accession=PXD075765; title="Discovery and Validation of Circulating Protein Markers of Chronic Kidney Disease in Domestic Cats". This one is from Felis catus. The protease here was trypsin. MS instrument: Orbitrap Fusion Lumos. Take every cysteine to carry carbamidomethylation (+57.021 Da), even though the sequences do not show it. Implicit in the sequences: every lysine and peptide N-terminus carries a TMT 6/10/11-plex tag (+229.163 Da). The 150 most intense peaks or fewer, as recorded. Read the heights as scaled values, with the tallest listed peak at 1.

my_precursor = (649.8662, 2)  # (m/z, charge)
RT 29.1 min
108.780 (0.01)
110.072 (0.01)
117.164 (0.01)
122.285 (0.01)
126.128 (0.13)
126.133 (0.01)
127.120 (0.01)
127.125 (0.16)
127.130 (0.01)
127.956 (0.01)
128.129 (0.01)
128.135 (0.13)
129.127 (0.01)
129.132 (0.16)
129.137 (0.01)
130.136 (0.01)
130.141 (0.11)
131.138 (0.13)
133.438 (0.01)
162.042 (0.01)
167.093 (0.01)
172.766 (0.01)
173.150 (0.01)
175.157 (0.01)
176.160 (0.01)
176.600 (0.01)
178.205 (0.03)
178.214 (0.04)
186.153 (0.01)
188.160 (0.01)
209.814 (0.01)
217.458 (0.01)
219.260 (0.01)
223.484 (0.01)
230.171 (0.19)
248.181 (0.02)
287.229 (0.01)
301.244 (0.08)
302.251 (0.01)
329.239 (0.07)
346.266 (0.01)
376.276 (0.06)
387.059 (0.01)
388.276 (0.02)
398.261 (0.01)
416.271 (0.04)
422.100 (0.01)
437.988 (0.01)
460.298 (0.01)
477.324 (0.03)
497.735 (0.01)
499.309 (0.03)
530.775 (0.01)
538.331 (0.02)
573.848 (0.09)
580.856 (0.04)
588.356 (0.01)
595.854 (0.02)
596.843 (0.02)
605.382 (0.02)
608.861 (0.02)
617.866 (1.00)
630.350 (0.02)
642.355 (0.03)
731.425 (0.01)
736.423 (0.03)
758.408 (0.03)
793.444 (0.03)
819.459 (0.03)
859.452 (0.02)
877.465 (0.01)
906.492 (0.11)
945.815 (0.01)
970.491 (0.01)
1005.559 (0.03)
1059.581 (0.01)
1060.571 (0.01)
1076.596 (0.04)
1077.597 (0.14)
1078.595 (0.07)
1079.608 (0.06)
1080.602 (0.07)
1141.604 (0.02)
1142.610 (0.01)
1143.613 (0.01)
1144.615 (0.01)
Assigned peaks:
y1: 376.276
y2: 477.324
y3: 605.382
y4: 736.423
y6: 970.491
b1: 329.239
b2: 416.271
y2-NH3: 460.298
y3-NH3: 588.356
y5-CH4SO: 819.459
y6-CH4SO: 906.492
b2-H2O: 398.261
b3-CH4SO: 499.309
b4-CH4SO: 630.350
b5-CH4SO: 758.408
b6-CH4SO: 859.452
a1: 301.244
a2: 388.276
prec-CH4SO++: 617.866
whole tag: 230.171
reporter: 126.128
reporter: 126.133
reporter: 127.120
reporter: 127.125
reporter: 127.130
reporter: 128.129
reporter: 128.135
reporter: 129.127
reporter: 129.132
reporter: 129.137
reporter: 130.136
reporter: 130.141
reporter: 131.138
Match: VSM[Oxidation]MQTK - high
Mods: oxidation on M3
Molecular formula: C49[13C]8H101N11[15N]2O16S2
Monoisotopic mass: 1297.7140 Da
Protein's organism: Felis catus
Residues whose order the peaks leave open: none